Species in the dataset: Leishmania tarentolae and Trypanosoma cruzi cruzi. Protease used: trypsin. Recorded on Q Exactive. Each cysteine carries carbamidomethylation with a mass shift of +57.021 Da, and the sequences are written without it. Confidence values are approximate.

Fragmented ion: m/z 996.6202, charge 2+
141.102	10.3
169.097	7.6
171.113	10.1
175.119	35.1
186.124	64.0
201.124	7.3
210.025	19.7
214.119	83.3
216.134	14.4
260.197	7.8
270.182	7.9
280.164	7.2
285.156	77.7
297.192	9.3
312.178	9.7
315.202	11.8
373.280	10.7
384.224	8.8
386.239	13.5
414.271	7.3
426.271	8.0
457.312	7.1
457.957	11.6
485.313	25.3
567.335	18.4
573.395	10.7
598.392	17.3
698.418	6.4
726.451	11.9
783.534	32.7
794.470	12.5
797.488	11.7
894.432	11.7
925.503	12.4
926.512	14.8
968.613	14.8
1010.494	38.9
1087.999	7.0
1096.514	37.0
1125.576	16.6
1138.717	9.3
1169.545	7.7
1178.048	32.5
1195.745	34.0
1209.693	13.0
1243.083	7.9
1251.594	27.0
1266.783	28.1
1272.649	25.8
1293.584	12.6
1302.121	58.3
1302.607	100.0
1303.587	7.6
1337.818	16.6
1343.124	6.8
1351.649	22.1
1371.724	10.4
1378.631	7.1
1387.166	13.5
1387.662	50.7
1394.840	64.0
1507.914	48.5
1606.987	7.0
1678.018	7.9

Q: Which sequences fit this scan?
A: SKVAVLGAAGGIGQPLSLLLK
Confidence: 0.90

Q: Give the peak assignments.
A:
285.156	int(GGIG)
1394.840	y15
1507.914	y16
1195.745	y12
783.534	y7
1266.783	y13
485.313	b5
598.392	b6
1337.818	y14
968.613	y9
216.134	b2
386.239	b4
1209.693	b14
726.451	b8
315.202	b3
797.488	b9
373.280	y3
573.395	y5
1138.717	y11
297.192	b3-H2O
270.182	int(VAV)
1678.018	y18
260.197	y2
457.312	a5
1606.987	y17

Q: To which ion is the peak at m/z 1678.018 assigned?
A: m/z 1678.018 is assigned as y18, that is, the last 18 residues (AVLGAAGGIGQPLSLLLK), charge 1+.

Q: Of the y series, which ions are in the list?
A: y2, y3, y5, y7, y9, y11, y12, y13, y14, y15, y16, y17 and y18.